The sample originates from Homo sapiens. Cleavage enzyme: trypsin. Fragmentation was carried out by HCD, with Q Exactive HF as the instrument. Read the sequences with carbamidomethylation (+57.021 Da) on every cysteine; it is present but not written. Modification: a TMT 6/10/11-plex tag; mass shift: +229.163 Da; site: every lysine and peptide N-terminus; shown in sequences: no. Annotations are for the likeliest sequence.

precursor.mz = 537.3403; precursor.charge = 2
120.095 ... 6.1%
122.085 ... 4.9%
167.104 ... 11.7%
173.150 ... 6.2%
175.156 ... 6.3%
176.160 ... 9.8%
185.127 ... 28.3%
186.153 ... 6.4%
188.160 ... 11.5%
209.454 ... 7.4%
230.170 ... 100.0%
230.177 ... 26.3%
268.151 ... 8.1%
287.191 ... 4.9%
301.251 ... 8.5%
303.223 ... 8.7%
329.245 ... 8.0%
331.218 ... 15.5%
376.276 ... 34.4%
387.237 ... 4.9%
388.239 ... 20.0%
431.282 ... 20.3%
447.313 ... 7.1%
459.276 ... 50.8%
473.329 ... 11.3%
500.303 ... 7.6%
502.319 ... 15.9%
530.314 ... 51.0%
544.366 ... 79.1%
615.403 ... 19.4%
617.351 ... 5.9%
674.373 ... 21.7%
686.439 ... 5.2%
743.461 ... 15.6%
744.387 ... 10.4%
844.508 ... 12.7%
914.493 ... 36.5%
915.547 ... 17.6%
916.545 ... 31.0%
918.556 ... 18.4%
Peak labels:
376.276  y1 +K
447.313  y2 +A
544.366  y3 +P
615.403  y4 +A
686.439  y5 +A
743.461  y6 +G
331.218  b1 +T
388.239  b2 +G
459.276  b3 +A
530.314  b4 +A
303.223  a1
431.282  a3
502.319  a4
230.170  whole tag
Rank 1: TGAAPAK
Probability: 99%
Molecular formula: C42[13C]8H86N10[15N]2O13 | Calculated monoisotopic mass: 1072.6646 Da | Mass error: +1.3 ppm | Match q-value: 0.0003 | From protein: Dihydrolipoyllysine-residue succinyltransferase component of 2-oxoglutarate dehydrogenase complex, mitochondrial (DLST, P36957) | Residues: 146-152 | Organism: Homo sapiens | Order not shown by the fragments: none